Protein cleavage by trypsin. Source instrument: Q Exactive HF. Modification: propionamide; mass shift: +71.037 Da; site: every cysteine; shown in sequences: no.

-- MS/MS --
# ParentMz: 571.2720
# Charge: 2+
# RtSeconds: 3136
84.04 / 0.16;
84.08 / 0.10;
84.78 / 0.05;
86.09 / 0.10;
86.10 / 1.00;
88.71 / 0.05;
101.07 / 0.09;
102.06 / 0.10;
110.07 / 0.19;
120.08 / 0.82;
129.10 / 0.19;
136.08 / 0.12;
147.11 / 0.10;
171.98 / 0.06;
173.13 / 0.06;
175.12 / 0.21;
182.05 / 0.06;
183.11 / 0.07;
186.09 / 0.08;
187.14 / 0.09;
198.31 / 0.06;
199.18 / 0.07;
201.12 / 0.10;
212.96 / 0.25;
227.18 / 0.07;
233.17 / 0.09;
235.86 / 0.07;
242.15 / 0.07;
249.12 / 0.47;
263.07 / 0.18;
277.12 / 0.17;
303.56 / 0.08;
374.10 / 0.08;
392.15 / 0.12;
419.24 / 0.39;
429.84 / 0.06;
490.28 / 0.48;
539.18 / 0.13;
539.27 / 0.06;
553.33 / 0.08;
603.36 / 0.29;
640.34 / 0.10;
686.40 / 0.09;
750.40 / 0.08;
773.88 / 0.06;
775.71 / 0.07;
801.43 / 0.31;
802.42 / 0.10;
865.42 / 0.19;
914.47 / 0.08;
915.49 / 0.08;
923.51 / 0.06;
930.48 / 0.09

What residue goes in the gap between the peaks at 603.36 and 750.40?
The interval measures 147.04 and matches methionine (M) with oxidation, residue mass 147.04.

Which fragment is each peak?
175.12 [y1], 419.24 [y3], 490.28 [y4], 603.36 [y5], 750.40 [y6], 865.42 [y7], 277.12 [b2], 392.15 [b3], 539.18 [b4], 686.40 [y6-CH4SO], 801.43 [y7-CH4SO], 249.12 [a2], 263.07 [int(DM[Oxidation])], 84.04 [imm(E-H2O)], 86.10 [imm(L/I)], 102.06 [imm(E)], 120.08 [imm(F)]

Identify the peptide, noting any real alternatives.
1. FEDM[Oxidation]IAPFR (99%)

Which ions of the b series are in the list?
b2, b3 and b4.

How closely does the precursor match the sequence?
Since the calculated m/z is 571.2710, the error works out to +1.8 ppm.

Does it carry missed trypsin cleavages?
No site was missed.

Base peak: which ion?
For m/z 86.10, the assignment is imm(L/I): the immonium ion of leucine or isoleucine.